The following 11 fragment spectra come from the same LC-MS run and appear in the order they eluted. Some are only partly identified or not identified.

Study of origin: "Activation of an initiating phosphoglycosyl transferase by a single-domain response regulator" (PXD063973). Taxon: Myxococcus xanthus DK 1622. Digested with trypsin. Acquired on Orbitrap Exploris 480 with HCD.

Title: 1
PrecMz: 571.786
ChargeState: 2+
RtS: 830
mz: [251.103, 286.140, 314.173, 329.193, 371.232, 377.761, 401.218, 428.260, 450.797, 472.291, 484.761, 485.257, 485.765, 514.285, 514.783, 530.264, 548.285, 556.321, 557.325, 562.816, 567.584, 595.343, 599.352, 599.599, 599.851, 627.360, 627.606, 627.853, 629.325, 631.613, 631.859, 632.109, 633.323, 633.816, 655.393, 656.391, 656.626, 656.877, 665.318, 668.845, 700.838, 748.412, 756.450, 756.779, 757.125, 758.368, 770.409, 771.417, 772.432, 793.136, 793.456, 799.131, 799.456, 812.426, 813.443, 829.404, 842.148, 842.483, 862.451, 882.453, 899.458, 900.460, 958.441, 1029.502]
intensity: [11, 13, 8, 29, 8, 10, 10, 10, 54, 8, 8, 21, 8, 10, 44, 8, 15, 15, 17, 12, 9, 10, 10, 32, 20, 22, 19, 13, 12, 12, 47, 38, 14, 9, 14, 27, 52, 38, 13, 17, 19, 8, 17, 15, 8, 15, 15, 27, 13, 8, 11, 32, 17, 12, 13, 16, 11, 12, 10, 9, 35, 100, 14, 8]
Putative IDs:
1. LAEAEVEPER (0.90)
Identified fragments:
- b3, 314.173
- y3, 401.218
- y4, 530.264
- y5, 629.325
- y6, 758.368
- y7, 829.404
- y8, 958.441
- y9, 1029.502
Probable second peptide in the scan: LKEDVQVPGR (2+, m/z 570.82): y3 329.193, b3 371.232, y5 556.321, y6 655.393, y8 899.458

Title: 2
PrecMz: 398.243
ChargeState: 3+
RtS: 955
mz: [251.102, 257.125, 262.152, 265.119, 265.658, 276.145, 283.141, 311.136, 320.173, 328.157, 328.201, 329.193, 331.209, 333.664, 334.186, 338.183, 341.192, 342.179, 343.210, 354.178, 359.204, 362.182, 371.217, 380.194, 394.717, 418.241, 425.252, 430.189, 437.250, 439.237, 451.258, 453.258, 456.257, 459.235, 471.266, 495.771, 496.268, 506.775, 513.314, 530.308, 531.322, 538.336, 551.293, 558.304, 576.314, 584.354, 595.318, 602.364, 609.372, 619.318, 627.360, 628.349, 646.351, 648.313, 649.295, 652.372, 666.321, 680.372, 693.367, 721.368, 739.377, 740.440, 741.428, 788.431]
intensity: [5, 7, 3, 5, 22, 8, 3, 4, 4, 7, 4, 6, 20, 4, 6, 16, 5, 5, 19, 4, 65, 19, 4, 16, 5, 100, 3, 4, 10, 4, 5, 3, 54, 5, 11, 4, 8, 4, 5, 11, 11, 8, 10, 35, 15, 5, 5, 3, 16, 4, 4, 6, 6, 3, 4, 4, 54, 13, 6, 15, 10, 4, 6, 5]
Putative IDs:
1. KGAAPLAIQPAR (0.90)
Identified fragments:
- b4, 328.201
- y3, 343.210
- b5, 425.252
- y4-H2O, 453.258
- y4, 471.266
- b6, 538.336
- y5, 584.354
- b7, 609.372

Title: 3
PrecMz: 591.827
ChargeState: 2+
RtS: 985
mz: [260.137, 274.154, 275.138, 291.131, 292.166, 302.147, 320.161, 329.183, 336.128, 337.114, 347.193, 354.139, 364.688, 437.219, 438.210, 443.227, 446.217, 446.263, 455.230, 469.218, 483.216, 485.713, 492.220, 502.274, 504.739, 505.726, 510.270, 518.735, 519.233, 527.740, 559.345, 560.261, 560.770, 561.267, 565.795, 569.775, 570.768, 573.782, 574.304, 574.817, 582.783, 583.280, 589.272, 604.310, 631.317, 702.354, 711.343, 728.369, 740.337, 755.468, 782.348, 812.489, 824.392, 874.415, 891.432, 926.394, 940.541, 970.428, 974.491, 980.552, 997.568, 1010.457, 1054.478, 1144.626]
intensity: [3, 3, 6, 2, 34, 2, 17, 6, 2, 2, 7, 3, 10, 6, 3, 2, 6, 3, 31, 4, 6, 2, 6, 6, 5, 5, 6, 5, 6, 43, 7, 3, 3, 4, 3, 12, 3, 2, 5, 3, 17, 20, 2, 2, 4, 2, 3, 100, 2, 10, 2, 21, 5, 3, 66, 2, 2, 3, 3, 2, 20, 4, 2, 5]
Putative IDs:
1. GQGQGPVLVEAK (0.90)
Identified fragments:
- y3-H2O, 329.183
- y3, 347.193
- b4-NH3, 354.139
- y4, 446.263
- y5, 559.345
- y7, 755.468
- y8, 812.489
- y9, 940.541
- y10-NH3, 980.552
- y10, 997.568

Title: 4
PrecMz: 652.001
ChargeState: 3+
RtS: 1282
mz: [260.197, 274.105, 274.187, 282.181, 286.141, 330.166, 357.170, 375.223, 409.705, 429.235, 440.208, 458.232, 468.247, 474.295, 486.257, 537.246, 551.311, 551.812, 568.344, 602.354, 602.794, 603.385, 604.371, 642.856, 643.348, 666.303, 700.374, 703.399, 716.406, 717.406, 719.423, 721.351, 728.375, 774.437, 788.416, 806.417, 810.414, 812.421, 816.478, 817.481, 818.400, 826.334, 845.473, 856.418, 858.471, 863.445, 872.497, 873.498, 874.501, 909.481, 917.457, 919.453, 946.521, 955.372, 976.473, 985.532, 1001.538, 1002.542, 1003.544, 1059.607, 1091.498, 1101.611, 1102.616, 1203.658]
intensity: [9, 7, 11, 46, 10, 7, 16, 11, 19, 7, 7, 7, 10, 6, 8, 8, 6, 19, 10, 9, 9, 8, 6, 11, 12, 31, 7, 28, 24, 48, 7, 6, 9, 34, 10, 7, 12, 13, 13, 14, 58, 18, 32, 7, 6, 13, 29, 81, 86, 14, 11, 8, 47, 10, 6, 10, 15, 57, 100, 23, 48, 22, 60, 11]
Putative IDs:
1. VENPRDVVQEAQDVEVK (0.90)
Identified fragments:
- y3, 375.223
- b4, 440.208
- y4, 474.295
- y7, 788.416
- y14++, 806.417
- b7, 810.414
- y15++, 863.445
- b8, 909.481
- y8, 917.457
- y16-NH3++, 919.453
Probable second peptide in the scan: VTVEGVNTNIVR (2+, m/z 650.87): y2 274.187, b4 429.235, b5 486.257, y6 716.406, y8 872.497, y9 1001.538

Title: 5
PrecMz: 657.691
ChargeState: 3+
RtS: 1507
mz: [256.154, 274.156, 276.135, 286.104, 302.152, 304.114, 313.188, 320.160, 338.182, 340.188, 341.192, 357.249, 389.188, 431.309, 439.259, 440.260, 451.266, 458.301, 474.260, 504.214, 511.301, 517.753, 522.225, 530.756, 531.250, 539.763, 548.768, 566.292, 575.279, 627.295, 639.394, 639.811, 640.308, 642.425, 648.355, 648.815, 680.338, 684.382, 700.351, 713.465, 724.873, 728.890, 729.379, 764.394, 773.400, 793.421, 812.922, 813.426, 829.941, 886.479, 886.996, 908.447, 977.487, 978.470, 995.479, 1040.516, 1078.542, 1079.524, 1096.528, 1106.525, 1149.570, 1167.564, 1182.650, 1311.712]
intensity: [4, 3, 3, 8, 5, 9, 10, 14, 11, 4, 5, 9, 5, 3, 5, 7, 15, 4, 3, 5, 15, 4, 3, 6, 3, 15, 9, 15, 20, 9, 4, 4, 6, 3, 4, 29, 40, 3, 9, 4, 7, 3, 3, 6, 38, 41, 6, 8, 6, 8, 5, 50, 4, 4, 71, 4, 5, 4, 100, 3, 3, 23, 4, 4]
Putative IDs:
1. AQLIPHEGPEADAALTPLK (0.90)
Identified fragments:
- b3, 313.188
- y3, 357.249
- y4, 458.301
- y6, 642.425
- y7, 713.465
- y14++, 724.873
- y15-H2O++, 764.394
- y15++, 773.400
- y16++, 829.941
- y17++, 886.479
- y12, 1182.650
Probable second peptide in the scan: FATSDLNDLYR (2+, m/z 657.82): b3 320.160, y2 338.182, y3 451.266, y4 566.292, y5 680.338, y6 793.421, y7 908.447, y8 995.479, y9 1096.528, y10 1167.564

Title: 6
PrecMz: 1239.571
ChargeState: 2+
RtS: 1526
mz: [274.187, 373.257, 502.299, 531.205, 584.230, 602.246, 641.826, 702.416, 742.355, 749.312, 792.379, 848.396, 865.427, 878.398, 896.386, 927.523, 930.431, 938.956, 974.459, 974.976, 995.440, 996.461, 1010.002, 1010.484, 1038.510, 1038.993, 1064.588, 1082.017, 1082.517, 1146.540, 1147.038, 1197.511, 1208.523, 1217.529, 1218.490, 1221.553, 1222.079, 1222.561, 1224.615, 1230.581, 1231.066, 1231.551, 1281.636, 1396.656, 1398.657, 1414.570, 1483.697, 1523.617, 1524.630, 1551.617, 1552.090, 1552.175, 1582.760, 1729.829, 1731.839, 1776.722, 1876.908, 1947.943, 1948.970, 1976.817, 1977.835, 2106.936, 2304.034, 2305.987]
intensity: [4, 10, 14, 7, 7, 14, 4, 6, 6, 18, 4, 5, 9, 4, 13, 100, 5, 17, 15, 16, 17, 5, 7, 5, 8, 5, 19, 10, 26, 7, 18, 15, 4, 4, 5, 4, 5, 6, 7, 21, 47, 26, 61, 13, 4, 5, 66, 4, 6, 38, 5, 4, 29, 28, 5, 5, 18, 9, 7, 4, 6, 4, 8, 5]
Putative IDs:
1. GEESGAAFFVSDGC[+57.0215]HPQTVEVVR (0.99)
Identified fragments:
- y2, 274.187
- y3, 373.257
- y4, 502.299
- b6, 531.205
- b7-H2O, 584.230
- b7, 602.246
- y6, 702.416
- y13++, 742.355
- b8, 749.312
- y15++, 865.427
- b9, 896.386
- y8, 927.523
- y16-NH3++, 930.431
- y16++, 938.956
- y17++, 974.459
- b10, 995.440
- y18++, 1010.002
- y19++, 1038.510
- y9, 1064.588
- y20++, 1082.017
- y21++, 1146.540
- y21++ 13C, 1147.038
- b12, 1197.511
- y10, 1224.615
- precursor-H2O++, 1230.581
- precursor-NH3++, 1231.066
- y11, 1281.636
- y12, 1396.656
- b14, 1414.570
- y13, 1483.697
- a15, 1523.617
- a15 13C, 1524.630
- b15, 1551.617
- y14, 1582.760
- y15, 1729.829
- b17, 1776.722
- y16, 1876.908
- y17, 1947.943
- b19, 1976.817
- b19 13C, 1977.835
- b22, 2304.034

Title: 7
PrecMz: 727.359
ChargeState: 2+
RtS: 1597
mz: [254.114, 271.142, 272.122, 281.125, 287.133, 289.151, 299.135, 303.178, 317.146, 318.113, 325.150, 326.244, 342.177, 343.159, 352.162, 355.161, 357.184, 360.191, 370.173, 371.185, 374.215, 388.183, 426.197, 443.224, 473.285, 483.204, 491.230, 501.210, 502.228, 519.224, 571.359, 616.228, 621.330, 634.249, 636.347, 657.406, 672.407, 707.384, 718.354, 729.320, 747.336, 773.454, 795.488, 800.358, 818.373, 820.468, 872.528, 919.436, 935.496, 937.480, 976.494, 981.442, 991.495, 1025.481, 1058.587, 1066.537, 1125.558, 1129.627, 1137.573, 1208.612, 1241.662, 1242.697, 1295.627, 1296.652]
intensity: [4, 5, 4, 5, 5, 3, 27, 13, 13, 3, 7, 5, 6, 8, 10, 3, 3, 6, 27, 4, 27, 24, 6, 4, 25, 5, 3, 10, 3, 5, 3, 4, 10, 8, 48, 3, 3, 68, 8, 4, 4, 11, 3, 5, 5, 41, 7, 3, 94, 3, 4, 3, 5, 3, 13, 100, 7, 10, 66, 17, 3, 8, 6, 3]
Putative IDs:
1. TGSAAMDLAYVAAGR (0.99)
Identified fragments:
- GSAA internal, 287.133
- a4, 289.151
- b4-H2O, 299.135
- y3, 303.178
- b4, 317.146
- AMD internal, 318.113
- a5, 360.191
- b5-H2O, 370.173
- y4, 374.215
- b5, 388.183
- y5, 473.285
- a6, 491.230
- b6-H2O, 501.210
- b6, 519.224
- b7, 634.249
- y6, 636.347
- y7, 707.384
- precursor-H2O++, 718.354
- b8-H2O, 729.320
- b8, 747.336
- b9-H2O, 800.358
- b9, 818.373
- y8, 820.468
- y9, 935.496
- b10, 981.442
- y10, 1066.537
- y11, 1137.573
- y12, 1208.612

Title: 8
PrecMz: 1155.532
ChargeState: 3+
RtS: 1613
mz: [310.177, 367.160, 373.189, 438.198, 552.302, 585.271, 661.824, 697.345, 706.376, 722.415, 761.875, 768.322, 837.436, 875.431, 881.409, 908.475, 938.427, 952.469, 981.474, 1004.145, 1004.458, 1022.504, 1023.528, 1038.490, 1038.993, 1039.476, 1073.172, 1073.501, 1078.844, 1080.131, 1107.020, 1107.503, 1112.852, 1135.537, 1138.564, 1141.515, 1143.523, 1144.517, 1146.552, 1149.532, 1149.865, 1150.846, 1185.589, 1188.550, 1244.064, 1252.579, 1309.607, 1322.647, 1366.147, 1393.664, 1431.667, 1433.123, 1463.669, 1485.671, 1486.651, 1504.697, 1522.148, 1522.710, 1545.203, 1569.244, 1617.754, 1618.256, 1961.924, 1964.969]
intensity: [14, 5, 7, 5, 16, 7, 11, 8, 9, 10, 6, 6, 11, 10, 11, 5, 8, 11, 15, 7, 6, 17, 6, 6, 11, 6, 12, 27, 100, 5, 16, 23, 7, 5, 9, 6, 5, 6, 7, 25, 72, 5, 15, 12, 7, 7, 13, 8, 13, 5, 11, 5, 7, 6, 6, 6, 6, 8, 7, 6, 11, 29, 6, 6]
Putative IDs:
1. ETPGAFMLNQYHNPDNIEAHYNTTGPEIYK (0.99)
Identified fragments:
- y2, 310.177
- b4-H2O, 367.160
- PGAF internal, 373.189
- b5-H2O, 438.198
- y4, 552.302
- b6-H2O, 585.271
- y11++, 661.824
- y12++, 697.345
- y6, 706.376
- y13++, 761.875
- y15++, 875.431
- y8, 908.475
- y17++, 981.474
- y9, 1022.504
- y18++, 1038.490
- y18++ 13C, 1038.993
- y28+++, 1078.844
- y19++, 1107.020
- precursor-H2O+++, 1149.532
- precursor-NH3+++, 1149.865
- y10, 1185.589
- y20++, 1188.550
- y21-NH3++, 1244.064
- b11, 1252.579
- y22++, 1309.607
- y11, 1322.647
- y23++, 1366.147
- y12, 1393.664
- y24++, 1431.667
- b13-H2O, 1485.671
- b13-NH3, 1486.651
- y13-H2O, 1504.697
- y13, 1522.710
- y27++, 1569.244
- y28++, 1617.754
- y28++ 13C, 1618.256
- y17, 1961.924

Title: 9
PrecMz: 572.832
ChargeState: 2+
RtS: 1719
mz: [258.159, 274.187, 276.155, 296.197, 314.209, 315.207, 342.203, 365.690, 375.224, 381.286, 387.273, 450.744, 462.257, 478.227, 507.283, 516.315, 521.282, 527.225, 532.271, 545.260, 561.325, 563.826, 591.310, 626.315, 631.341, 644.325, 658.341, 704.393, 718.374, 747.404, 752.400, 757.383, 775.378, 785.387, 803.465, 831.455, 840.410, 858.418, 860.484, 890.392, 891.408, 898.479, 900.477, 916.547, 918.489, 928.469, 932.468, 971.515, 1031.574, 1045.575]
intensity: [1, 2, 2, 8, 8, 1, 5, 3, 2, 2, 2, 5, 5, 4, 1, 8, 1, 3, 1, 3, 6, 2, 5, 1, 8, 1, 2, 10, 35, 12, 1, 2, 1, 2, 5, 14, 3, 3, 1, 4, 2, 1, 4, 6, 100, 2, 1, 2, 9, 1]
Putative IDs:
1. LLSLSDELVR (0.50)
2. LLSISDELVR (0.50)
I/L variants: identical fragment masses.
Identified fragments, assuming the first:
- y2, 274.187
- b3-H2O, 296.197
- b3, 314.209
- ELV internal, 342.203
- y3, 387.273
- y8-H2O++, 450.744
- y9-H2O++, 507.283
- y4, 516.315
- precursor-H2O++, 563.826
- y5, 631.341
- y6, 718.374
- y7, 831.455
- y8-H2O, 900.477
- y8, 918.489
- y9, 1031.574
Probable second peptide in the scan: DVVKEGETIWVSVEK (3+, m/z 573.31): y2 276.155, y3 375.224, y4 462.257, y5 561.325, y6 747.404, b8 858.418, y7 860.484

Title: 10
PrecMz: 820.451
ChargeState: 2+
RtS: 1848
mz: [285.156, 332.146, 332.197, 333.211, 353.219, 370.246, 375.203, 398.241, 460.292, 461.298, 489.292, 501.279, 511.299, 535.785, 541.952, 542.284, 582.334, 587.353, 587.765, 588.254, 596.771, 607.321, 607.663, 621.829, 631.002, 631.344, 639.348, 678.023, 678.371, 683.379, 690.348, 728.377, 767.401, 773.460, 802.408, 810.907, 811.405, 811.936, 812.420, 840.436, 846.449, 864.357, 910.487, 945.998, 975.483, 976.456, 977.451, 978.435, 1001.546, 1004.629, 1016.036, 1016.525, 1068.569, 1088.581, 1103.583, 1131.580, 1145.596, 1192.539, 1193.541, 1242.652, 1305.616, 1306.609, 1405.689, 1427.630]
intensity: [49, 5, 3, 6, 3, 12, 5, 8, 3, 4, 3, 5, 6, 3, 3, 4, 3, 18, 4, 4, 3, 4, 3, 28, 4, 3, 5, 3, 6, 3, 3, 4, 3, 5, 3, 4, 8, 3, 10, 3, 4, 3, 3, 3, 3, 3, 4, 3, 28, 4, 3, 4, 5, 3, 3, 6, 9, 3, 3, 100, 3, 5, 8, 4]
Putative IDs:
1. GLNLPGSPMSVPTITR (0.90)
Identified fragments:
- b3, 285.156
- a4, 370.246
- b4, 398.241
- y9++, 501.279
- y10-H2O++, 535.785
- y5, 587.353
- y12++, 621.829
- b7, 639.348
- y13++, 678.371
- y7, 773.460
- precursor-NH3++, 811.936
- y9, 1001.546
- y10, 1088.581
- y11, 1145.596
- y12, 1242.652

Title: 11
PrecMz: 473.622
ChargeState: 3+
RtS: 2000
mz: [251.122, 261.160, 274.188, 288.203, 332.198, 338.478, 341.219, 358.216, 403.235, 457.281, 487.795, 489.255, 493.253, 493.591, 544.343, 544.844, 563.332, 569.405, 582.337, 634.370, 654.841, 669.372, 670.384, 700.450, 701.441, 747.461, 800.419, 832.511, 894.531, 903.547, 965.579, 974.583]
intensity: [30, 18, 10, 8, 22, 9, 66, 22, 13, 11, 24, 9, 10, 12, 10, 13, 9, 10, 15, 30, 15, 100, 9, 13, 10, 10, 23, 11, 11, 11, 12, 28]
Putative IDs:
1. LAFLAALQHLPPK (0.99)
Identified fragments:
- b3, 332.198
- y3, 341.219
- AFLA internal, 403.235
- y9++, 487.795
- y10++, 544.343
- b7, 700.450
- y7, 832.511
- y8, 903.547
- b9, 965.579
- y9, 974.583